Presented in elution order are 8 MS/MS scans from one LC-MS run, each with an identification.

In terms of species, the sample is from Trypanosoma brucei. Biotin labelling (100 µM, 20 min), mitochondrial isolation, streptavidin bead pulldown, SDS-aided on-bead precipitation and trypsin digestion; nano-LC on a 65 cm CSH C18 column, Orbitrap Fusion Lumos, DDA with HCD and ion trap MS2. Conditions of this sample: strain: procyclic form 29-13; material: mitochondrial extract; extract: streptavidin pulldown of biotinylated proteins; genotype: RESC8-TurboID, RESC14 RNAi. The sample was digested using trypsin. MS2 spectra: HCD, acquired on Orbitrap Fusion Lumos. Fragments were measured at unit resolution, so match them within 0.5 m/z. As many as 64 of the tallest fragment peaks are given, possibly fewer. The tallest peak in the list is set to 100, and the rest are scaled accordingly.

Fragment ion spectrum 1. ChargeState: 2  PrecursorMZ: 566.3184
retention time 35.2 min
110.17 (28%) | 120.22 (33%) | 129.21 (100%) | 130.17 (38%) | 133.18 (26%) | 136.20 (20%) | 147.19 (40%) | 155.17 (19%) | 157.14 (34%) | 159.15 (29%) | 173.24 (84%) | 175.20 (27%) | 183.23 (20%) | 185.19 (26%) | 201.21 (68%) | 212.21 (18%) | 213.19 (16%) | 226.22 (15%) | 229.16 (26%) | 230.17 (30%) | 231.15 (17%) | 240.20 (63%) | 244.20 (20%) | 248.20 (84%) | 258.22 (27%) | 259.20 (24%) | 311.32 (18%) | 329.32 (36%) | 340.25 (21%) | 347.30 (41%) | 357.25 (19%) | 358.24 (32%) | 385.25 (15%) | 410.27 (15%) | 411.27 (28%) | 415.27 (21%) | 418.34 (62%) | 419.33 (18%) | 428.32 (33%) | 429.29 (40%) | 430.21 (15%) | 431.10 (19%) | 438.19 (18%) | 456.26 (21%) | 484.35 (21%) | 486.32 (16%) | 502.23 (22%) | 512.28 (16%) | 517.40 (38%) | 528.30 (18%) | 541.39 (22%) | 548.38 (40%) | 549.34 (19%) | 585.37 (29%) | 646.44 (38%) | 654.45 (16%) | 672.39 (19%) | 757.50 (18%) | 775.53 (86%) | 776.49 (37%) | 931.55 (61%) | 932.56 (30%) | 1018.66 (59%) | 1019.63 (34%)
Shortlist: {"LSGVEEVAVTK": 0.99}
Share of listed intensity explained: 54%
Protein match: Uncharacterized protein (Tb09.160.3050, Q38F97)
Neutral mass: 1130.622 Da
Order not fixed by the main ion series: none
Peak labels: 147.19 y_1+, 248.20 y_2+, 347.30 y_3+, 418.34 y_4+, 517.40 y_5+, 646.44 y_6+, 775.53 y_7+, 931.55 y_9+, 1018.66 y_10+, 201.21 b_2+, 258.22 b_3+, 357.25 b_4+, 486.32 b_5+, 129.21 y_1-H2O+, 183.23 b_2-H2O+, 240.20 b_3-H2O+, 173.24 a_2+, 230.17 a_3+, 329.32 a_4+ or y_3-H2O+, 757.50 y_7-H2O+ or a_8+, 419.33 y_4+ iso1, 776.49 y_7+ iso1, 932.56 y_9+ iso1, 1019.63 y_10+ iso1

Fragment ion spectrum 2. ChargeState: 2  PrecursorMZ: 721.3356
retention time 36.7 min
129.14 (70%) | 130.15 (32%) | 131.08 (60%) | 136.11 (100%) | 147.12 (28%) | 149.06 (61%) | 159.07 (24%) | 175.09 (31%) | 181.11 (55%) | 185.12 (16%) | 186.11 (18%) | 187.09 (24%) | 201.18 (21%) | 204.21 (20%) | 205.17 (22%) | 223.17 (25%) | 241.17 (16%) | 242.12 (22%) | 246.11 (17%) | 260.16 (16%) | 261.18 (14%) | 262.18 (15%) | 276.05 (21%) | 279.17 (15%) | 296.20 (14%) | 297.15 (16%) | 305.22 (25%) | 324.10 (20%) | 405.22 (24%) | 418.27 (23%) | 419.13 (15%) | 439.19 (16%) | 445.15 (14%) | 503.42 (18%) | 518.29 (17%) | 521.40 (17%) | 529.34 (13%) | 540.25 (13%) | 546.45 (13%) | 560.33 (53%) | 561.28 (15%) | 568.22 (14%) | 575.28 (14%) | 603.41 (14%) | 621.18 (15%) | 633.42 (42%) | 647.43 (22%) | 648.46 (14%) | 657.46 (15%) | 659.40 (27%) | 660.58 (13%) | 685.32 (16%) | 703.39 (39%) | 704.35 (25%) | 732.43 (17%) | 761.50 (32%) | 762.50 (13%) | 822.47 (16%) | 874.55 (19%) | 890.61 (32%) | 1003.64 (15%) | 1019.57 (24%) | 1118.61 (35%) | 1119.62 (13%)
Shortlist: {"YC(cam)DEINTQLTGK": 0.99}
Share of listed intensity explained: 30%
Protein match: Guanylate kinase, putative (Tb10.6k15.3960, Q38AS6)
Neutral mass: 1440.657 Da
Order not fixed by the main ion series: Y1-C2
Peak labels: 147.12 y_1+, 204.21 y_2+, 305.22 y_3+, 418.27 y_4+, 546.45 y_5+, 647.43 y_6+, 761.50 y_7+, 874.55 y_8+, 1003.64 y_9+, 1118.61 y_10+, 324.10 b_2+, 439.19 b_3+, 568.22 b_4+, 129.14 y_1-H2O+, 186.11 y_2-H2O+, 187.09 y_2-NH3+, 529.34 y_5-NH3+, 296.20 a_2+, 540.25 a_4+, 762.50 y_7+ iso1, 1119.62 y_10+ iso1

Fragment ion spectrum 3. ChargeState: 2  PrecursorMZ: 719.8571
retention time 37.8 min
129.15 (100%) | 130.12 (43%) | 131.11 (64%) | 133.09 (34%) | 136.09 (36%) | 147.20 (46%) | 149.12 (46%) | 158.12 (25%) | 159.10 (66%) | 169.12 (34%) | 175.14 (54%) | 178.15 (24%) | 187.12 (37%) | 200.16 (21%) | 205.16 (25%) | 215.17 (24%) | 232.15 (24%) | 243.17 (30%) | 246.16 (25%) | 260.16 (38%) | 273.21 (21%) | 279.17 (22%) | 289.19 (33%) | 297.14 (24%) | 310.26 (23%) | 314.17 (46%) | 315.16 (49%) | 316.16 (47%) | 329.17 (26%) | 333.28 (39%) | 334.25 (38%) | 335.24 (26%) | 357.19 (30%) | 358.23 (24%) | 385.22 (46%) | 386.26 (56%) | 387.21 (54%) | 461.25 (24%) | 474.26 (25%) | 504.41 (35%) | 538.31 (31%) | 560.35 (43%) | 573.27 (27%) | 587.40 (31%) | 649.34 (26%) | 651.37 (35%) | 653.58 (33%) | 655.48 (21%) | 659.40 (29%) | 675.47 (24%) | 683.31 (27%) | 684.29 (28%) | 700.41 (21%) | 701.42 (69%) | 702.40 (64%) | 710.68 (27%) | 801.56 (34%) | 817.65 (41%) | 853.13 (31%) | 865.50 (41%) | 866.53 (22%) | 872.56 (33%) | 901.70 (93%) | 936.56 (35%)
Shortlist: {"LTC(cam)QATILSM(ox)ER": 0.90}
Share of listed intensity explained: 19%
Protein match: PROP1-like PPR domain-containing protein (TB927.1.2990, Q4GYS4)
Neutral mass: 1437.700 Da
Order not fixed by the main ion series: L1-T2, C3-Q4, S9-E11
Peak labels: 175.14 y_1+, 538.31 y_4+, 651.37 y_5+, 865.50 y_7+, 936.56 y_8+, 215.17 b_2+, 675.47 b_6+, 901.70 b_8+, 158.12 y_1-NH3+, 357.19 b_3-H2O+, 187.12 a_2+, 866.53 y_7+ iso1

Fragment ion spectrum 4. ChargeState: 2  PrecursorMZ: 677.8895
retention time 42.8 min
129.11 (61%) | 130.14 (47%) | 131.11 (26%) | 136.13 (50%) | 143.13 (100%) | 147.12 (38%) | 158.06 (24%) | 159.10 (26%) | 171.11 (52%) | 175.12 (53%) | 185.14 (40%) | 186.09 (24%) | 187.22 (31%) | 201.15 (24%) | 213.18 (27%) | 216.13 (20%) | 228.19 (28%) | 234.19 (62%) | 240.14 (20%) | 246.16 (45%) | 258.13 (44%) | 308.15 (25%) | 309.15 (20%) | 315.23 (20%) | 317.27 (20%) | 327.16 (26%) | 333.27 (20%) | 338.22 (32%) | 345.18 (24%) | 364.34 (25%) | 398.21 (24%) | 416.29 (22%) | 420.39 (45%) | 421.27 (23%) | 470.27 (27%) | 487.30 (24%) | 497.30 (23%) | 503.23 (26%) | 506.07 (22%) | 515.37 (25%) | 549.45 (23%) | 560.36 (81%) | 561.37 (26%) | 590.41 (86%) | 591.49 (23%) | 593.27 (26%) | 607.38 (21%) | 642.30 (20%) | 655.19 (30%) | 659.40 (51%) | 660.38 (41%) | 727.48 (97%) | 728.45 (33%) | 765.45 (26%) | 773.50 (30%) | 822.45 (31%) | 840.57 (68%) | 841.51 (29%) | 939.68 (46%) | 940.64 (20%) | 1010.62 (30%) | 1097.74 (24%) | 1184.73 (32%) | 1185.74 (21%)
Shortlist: {"GLSSAVIHGISVSK": 0.99}
Share of listed intensity explained: 60%
Neutral mass: 1353.764 Da
Order not fixed by the main ion series: G1-L2
Peak labels: 147.12 y_1+, 234.19 y_2+, 333.27 y_3+, 420.39 y_4+, 590.41 y_6+, 727.48 y_7+, 364.34 y_7++, 840.57 y_8+, 939.68 y_9+, 470.27 y_9++, 1010.62 y_10+, 506.07 y_10++, 1097.74 y_11+, 549.45 y_11++, 1184.73 y_12+, 171.11 b_2+, 258.13 b_3+, 345.18 b_4+, 416.29 b_5+, 515.37 b_6+, 765.45 b_8+, 822.45 b_9+, 129.11 y_1-H2O+, 216.13 y_2-H2O+, 315.23 y_3-H2O+, 240.14 b_3-H2O+, 327.16 b_4-H2O+, 398.21 b_5-H2O+, 497.30 b_6-H2O+, 143.13 a_2+, 317.27 a_4+, 487.30 a_6+, 591.49 y_6+ iso1, 728.45 y_7+ iso1, 841.51 y_8+ iso1, 940.64 y_9+ iso1, 1185.74 y_12+ iso1

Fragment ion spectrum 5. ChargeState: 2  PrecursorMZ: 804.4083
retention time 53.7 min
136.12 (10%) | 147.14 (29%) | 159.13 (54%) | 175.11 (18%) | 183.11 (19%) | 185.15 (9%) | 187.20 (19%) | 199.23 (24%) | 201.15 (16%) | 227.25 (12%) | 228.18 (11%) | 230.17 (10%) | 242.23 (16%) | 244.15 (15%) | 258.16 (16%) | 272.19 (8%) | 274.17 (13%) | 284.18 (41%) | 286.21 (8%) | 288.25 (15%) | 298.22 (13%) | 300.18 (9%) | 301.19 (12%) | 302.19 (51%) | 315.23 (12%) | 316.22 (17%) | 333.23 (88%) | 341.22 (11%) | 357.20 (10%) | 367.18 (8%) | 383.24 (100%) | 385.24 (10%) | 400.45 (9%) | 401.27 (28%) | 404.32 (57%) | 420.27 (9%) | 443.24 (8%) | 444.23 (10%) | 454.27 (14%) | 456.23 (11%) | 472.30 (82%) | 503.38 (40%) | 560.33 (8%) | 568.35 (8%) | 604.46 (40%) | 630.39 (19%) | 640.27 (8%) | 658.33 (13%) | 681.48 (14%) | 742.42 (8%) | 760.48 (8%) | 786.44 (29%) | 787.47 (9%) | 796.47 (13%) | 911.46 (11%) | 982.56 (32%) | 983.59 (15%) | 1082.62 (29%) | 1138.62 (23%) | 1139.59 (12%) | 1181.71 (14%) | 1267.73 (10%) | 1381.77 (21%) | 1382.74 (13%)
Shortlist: {"IINEGVADDIVYMR": 0.90}
Share of listed intensity explained: 20%
Protein match: Amino acid transporter, putative (Tb08.28A12.250, Q57WK7)
Neutral mass: 1606.802 Da
Order not fixed by the main ion series: G5-V6, V11-M13
Peak labels: 175.11 y_1+, 568.35 y_4+, 681.48 y_5+, 796.47 y_6+, 911.46 y_7+, 456.23 y_7++, 982.56 y_8+, 1138.62 y_10+, 1267.73 y_11+, 1381.77 y_12+, 227.25 b_2+, 341.22 b_3+, 288.25 y_2-H2O+, 199.23 a_2+, 136.12 imm. Y, 983.59 y_8+ iso1, 1382.74 y_12+ iso1

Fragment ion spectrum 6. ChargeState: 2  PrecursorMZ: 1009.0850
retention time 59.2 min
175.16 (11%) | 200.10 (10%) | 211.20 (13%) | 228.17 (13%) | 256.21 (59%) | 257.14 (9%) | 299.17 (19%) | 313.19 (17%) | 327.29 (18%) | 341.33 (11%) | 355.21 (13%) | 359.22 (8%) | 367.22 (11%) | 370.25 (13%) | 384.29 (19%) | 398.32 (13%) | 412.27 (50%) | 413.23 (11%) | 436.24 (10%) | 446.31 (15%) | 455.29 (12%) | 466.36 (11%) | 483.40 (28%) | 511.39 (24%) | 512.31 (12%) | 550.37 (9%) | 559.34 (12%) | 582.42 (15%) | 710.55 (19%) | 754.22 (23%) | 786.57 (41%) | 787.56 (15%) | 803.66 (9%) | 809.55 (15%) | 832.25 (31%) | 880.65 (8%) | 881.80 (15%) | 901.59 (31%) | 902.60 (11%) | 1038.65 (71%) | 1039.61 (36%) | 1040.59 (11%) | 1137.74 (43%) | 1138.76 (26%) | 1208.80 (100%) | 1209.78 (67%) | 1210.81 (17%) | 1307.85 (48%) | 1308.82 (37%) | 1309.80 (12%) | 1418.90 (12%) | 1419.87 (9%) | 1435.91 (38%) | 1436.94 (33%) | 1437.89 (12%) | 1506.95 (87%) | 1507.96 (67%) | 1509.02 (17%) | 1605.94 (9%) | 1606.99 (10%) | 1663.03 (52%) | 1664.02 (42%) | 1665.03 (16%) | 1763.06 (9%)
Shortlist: {"AALVGVAQVAVHDQVLSALR": 0.99}
Share of listed intensity explained: 84%
Protein match: Mitochondrial carrier protein, putative (Tb10.389.0690, Q388W2)
Neutral mass: 2016.155 Da
Order not fixed by the main ion series: A1-L3, Q14-V15, A18-L19
Peak labels: 175.16 y_1+, 359.22 y_3+, 446.31 y_4+, 559.34 y_5+, 786.57 y_7+, 901.59 y_8+, 1038.65 y_9+, 1137.74 y_10+, 1208.80 y_11+, 1307.85 y_12+, 1435.91 y_13+, 1506.95 y_14+, 754.22 y_14++, 1605.94 y_15+, 803.66 y_15++, 1663.03 y_16+, 832.25 y_16++, 881.80 y_17++, 256.21 b_3+, 355.21 b_4+, 412.27 b_5+, 511.39 b_6+, 582.42 b_7+, 710.55 b_8+, 809.55 b_9+, 880.65 b_10+, 341.33 y_3-H2O+, 1418.90 y_13-NH3+, 228.17 a_3+, 327.29 a_4+, 384.29 a_5+, 483.40 a_6+, 413.23 b_5+ iso1, 787.56 y_7+ iso1, 902.60 y_8+ iso1, 1039.61 y_9+ iso1, 1138.76 y_10+ iso1, 1209.78 y_11+ iso1, 1308.82 y_12+ iso1, 1419.87 y_13-NH3+ iso1, 1436.94 y_13+ iso1, 1507.96 y_14+ iso1, 1606.99 y_15+ iso1, 1664.02 y_16+ iso1

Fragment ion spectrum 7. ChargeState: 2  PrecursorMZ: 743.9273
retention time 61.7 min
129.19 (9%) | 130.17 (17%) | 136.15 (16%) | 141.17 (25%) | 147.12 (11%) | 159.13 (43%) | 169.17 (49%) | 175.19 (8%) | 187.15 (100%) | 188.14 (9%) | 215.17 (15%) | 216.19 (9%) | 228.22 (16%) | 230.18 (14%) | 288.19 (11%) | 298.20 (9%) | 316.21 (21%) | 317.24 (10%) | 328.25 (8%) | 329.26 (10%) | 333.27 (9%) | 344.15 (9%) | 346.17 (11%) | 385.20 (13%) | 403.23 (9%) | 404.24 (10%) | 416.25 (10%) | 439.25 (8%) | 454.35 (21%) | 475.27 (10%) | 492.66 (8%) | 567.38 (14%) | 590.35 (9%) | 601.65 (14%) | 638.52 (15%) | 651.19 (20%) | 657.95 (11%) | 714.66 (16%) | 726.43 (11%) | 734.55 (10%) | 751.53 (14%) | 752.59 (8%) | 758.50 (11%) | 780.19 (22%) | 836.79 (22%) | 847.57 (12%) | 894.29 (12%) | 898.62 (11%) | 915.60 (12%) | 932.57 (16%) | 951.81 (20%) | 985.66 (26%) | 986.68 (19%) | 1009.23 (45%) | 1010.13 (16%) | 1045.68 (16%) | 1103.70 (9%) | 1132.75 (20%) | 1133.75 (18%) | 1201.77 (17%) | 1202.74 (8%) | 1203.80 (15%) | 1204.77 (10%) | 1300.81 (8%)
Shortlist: {"SVPAFSFLAIHVAK": 0.99}
Share of listed intensity explained: 44%
Protein match: Uncharacterized protein (Tb09.211.2530, Q38DQ3)
Neutral mass: 1485.840 Da
Order not fixed by the main ion series: S1-V2, V12-A13
Peak labels: 147.12 y_1+, 317.24 y_3+, 454.35 y_4+, 567.38 y_5+, 638.52 y_6+, 751.53 y_7+, 898.62 y_8+, 985.66 y_9+, 1132.75 y_10+, 1203.80 y_11+, 1300.81 y_12+, 651.19 y_12++, 187.15 b_2+, 129.19 y_1-H2O+, 130.17 y_1-NH3+, 734.55 y_7-NH3+, 169.17 b_2-H2O+, 159.13 a_2+, 752.59 y_7+ iso1, 986.68 y_9+ iso1, 1204.77 y_11+ iso1

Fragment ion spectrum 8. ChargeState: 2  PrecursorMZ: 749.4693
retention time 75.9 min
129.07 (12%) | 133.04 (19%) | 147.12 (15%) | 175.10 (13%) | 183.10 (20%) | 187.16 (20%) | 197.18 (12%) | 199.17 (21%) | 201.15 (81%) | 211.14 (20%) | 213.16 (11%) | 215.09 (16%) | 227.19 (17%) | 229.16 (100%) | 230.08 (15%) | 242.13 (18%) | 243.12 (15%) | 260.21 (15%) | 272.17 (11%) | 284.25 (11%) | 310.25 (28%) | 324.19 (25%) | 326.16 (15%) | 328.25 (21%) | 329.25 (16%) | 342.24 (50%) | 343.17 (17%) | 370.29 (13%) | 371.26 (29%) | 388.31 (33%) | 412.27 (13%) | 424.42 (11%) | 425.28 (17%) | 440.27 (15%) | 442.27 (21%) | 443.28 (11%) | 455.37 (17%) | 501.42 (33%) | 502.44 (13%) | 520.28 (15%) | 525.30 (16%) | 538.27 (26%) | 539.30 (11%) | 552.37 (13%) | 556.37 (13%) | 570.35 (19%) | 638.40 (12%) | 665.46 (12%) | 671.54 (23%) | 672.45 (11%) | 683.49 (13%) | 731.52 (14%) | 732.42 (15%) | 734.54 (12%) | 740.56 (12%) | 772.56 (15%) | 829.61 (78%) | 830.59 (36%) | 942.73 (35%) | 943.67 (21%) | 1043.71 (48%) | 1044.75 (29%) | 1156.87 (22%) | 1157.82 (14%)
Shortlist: {"EVLLTIGTGLLQLK": 0.99}
Share of listed intensity explained: 58%
Protein match: Protein-serine/threonine kinase (TB927.1.1000, Q4GZB8)
Neutral mass: 1496.924 Da
Order not fixed by the main ion series: E1-V2, G9-L10
Peak labels: 147.12 y_1+, 260.21 y_2+, 388.31 y_3+, 501.42 y_4+, 671.54 y_6+, 772.56 y_7+, 829.61 y_8+, 942.73 y_9+, 1043.71 y_10+, 1156.87 y_11+, 229.16 b_2+, 342.24 b_3+, 455.37 b_4+, 556.37 b_5+, 129.07 y_1-H2O+, 370.29 y_3-H2O+, 371.26 y_3-NH3+, 211.14 b_2-H2O+, 324.19 b_3-H2O+, 201.15 a_2+, 740.56 p-H2O++, 502.44 y_4+ iso1, 672.45 y_6+ iso1, 830.59 y_8+ iso1, 943.67 y_9+ iso1, 1044.75 y_10+ iso1, 1157.82 y_11+ iso1